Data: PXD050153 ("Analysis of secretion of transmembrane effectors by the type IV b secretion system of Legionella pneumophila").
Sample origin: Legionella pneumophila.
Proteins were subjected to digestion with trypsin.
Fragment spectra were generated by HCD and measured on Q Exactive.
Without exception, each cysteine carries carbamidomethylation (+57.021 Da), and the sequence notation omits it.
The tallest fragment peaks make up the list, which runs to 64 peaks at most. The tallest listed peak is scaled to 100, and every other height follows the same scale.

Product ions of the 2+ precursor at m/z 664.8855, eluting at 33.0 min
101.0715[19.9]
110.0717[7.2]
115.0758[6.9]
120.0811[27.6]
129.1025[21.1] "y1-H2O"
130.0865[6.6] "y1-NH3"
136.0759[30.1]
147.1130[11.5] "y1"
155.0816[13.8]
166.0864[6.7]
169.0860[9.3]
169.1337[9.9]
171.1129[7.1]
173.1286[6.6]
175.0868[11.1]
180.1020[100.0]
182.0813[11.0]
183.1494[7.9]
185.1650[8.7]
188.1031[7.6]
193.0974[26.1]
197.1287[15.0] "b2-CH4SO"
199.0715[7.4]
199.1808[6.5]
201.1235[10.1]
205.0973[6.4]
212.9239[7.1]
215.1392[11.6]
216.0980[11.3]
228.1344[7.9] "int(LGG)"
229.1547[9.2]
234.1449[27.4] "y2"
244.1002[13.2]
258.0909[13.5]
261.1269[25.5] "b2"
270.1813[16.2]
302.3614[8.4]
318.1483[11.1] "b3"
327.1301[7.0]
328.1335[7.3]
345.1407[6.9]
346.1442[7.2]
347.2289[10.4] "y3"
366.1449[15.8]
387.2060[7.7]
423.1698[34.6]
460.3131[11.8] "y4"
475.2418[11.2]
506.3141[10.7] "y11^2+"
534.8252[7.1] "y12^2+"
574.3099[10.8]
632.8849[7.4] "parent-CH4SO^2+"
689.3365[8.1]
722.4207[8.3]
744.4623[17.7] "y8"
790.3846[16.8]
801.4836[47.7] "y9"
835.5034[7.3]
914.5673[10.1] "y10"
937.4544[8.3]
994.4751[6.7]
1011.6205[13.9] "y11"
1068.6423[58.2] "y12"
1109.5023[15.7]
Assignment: LM(+15.99)GPLGGGAVLISK [0.99]
Modified residues: oxidation on M2; Formula: C59H105N15O17S; Calculated mass: 1327.7534 Da; Precursor error: +2.3 ppm; Cleavages seen: 9 of 13; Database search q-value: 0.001; From protein: Outer-membrane lipoprotein LolB (lolB, A0A128STQ0); Position in protein: 81-94; Taxon: Legionella pneumophila